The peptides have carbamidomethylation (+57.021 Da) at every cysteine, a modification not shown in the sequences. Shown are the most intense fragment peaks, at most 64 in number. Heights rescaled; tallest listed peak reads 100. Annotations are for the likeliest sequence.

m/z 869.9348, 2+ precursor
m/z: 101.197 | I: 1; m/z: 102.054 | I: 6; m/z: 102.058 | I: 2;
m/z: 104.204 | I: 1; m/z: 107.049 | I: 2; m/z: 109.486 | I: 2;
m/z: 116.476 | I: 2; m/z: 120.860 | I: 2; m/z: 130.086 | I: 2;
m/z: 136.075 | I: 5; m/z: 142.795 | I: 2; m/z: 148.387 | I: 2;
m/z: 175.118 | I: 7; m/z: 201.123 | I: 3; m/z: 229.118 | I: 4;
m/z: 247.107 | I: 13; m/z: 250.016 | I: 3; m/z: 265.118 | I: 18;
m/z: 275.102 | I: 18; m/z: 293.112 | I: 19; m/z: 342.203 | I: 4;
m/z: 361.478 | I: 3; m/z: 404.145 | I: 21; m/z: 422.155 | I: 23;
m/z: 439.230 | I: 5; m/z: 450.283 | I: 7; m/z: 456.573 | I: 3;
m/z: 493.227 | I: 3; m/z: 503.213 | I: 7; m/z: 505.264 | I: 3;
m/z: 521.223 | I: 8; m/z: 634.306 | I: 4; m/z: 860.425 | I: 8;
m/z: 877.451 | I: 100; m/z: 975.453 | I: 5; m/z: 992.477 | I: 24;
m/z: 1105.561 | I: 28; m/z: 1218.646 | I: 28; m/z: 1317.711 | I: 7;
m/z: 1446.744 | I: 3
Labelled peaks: 877.451 [y7], 1105.561 [y9], 1218.646 [y10], 992.477 [y8], 422.155 [b3], 404.145 [b3-H2O], 293.112 [b2], 265.118 [a2], 275.102 [b2-H2O], 521.223 [b4], 860.425 [y7-NH3], 503.213 [b4-H2O], 175.118 [y1], 1317.711 [y11], 450.283 [y3], 102.054 [a1], 439.230 [y7++], 975.453 [y8-NH3], 136.075 [immonium Y], 229.118 [internal-EV], 634.306 [b5], 342.203 [internal-EVL], 1446.744 [y12], 493.227 [a4], 505.264 [internal-YEVL], 201.123 [internal-EV-CO]
Best candidate: EYEVLLDPNSEFKR (99%)
PTMs: none | Calculated monoisotopic mass: 1737.8574 Da | Share of listed intensity explained: 90% | Cleavages seen: 8 of 13 | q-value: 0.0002 | Precursor neutral mass: 1737.855 Da

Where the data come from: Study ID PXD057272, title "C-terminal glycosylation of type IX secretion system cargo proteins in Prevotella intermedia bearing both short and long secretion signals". Sample organism: Prevotella intermedia ATCC 25611 = DSM 20706. Anaerobic culture 24 h; membrane, vesicle and culture fluid fractions; partial TFMS deglycosylation; SDS-PAGE into 12 gel segments, in-gel trypsin digestion; nanoLC-MS/MS on Orbitrap Fusion Lumos with FAIMS (-25/-45 V), HCD and targeted CID. Recorded for this sample: strain: ATCC 25611; medium: brain-heart infusion and tryptic soy broth with hemin, vitamin K and cysteine; time: 24 h growth. Proteolysis was carried out with trypsin. The mass spectrometer was Orbitrap Fusion Lumos.